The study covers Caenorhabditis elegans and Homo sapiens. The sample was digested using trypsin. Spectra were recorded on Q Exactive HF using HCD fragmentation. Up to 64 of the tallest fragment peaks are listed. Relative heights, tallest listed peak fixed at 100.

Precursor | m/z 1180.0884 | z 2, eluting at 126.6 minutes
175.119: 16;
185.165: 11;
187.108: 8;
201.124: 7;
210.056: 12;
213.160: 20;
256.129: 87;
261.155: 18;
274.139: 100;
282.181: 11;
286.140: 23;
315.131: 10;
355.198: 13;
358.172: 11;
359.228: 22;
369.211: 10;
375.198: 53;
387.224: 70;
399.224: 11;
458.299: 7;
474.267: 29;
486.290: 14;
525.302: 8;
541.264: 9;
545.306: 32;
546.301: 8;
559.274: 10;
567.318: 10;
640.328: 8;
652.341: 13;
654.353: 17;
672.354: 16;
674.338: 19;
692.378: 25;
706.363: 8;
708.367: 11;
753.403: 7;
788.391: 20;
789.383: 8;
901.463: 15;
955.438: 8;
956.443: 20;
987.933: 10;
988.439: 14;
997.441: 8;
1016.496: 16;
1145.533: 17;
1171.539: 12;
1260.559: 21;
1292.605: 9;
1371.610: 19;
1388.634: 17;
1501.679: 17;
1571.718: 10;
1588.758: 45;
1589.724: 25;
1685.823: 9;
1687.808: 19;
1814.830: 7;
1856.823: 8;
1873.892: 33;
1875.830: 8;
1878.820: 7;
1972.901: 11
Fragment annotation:
185.165	int VI-CO
187.108	int SV
201.124	int SL
213.160	int VI
256.129	b3-H2O
261.155	y2
274.139	b3
286.140	int VGE
315.131	int NEA
358.172	y3-NH3
359.228	a4
369.211	b4-H2O
375.198	y3
387.224	b4
399.224	int IVGE
458.299	a5
474.267	y4
486.290	b5
525.302	b6-H2O
545.306	y5
654.353	b7-H2O
672.354	b7
674.338	y6
753.403	b8-H2O
788.391	y7
901.463	y8
1016.496	y9
1145.533	y10
1260.559	y11
1371.610	y12-NH3
1388.634	y12
1571.718	y14-NH3
1588.758	y14
1685.823	b16
1687.808	y15
1814.830	b17
1856.823	y17-NH3
1873.892	y17
Possible identities:
#1 SSVIVGEVSLQDEDLNEAVNNK [99%]
Mods: none
Chemical formula: C98H163N27O40
Calculated mass: 2358.1551 Da
Mass error: +3.0 ppm
Share of listed intensity explained: 74%
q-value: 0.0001
Stretches of unproven order: S1-V3, G6-E7, S9-L10, N21-K22